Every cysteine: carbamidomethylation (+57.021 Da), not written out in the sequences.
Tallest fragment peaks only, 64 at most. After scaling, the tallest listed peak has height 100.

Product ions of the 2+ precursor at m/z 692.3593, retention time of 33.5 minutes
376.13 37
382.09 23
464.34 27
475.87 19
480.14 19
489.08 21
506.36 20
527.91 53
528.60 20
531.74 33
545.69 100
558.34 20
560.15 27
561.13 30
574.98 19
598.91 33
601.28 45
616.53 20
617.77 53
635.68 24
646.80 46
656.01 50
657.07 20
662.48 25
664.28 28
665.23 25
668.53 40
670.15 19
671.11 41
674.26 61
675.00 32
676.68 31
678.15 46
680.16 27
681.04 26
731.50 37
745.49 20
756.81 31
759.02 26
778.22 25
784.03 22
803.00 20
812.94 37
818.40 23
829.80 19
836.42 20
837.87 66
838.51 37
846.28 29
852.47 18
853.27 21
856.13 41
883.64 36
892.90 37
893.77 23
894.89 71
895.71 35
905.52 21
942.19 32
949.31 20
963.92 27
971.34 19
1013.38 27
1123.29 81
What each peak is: 376.13 = b3, 489.08 = b4, 635.68 = y12^2, 838.51 = y8, 856.13 = b7, 1123.29 = y11
Peptide candidates:
* LM(+15.99)DLGFYPGGAVK [secure]
PTMs: oxidation on M2 | Elemental formula: C64H98N14O18S | Theoretical neutral mass: 1382.6904 Da | Precursor mass error: +9.8 ppm | Matched intensity: 12% | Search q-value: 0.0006 | From protein: Ferrous iron transport protein A (C8U37_10875, A0A2T5IL06) | Stretches of unproven order: F6-Y7, P8-K13

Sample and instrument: The sample was taken from Trichococcus patagoniensis. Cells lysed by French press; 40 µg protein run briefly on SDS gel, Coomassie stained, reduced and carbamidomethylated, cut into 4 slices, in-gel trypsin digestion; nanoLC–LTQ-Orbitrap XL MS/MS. Sample conditions: strain: DSM 18806T; material: cells; treatment: growth at 0 °C; extract: French press lysate, in-gel tryptic digest; fraction: gel slice d. Protease used: trypsin. For these spectra the fragmentation method was CID. Fragment m/z values are accurate only to about 0.5.